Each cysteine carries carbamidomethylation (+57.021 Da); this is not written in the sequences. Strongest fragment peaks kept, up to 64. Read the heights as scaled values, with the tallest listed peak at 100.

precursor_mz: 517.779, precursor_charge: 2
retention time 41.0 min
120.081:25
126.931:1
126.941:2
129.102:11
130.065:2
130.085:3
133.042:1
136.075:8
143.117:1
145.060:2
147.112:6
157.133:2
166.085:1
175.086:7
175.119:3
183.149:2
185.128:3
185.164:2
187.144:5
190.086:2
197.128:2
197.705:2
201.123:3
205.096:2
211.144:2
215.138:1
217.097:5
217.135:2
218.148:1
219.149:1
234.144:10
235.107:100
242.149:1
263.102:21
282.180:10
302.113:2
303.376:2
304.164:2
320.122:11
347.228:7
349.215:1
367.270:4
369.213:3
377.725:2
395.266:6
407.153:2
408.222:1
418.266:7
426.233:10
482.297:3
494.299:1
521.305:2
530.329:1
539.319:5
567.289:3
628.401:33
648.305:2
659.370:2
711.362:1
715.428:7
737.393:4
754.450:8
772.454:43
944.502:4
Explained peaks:
* 147.112 = y1 +K
* 234.144 = y2 +S
* 347.228 = y3 +I
* 418.266 = y4 +A
* 628.401 = y6 +PL
* 715.428 = y7 +S
* 772.454 = y8 +G
* 263.102 = b2 +DF
* 320.122 = b3 +G
* 407.153 = b4 +S
* 129.102 = y1-18
* 130.085 = y1-17
* 349.215 = y7-18^2
* 754.450 = y8-18
* 377.725 = y8-18^2
* 302.113 = b3-18
* 235.107 = a2
* 145.060 = int(GS)
* 157.133 = int(LA-28)
* 183.149 = int(PL-28)
* 185.128 = int(LA)
* 201.123 = int(IS)
* 205.096 = int(FG)
* 211.144 = int(PL)
* 282.180 = int(PLA)
* 369.213 = int(SPLA)
* 395.266 = int(PLAI)
* 482.297 = int(PLAIS)
* 120.081 = Imm-F
Peptide: DFGSPLAISK
Reliability: 99%
Other possibilities: none
Modified residues: none | Monoisotopic mass: 1033.5444 Da | Matched intensity: 78% | Taxon: Stylophora pistillata | Observed mass: 1033.543 Da

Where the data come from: Derived from Stylophora pistillata. The sample: material: whole body tissue; treatment: seawater pCO2 ~940 ppm; time: 62 days; medium: seawater at 28 C; method: Q Exactive HF, label-free. Peptides were produced with trypsin as the protease. Ion dissociation was performed by HCD.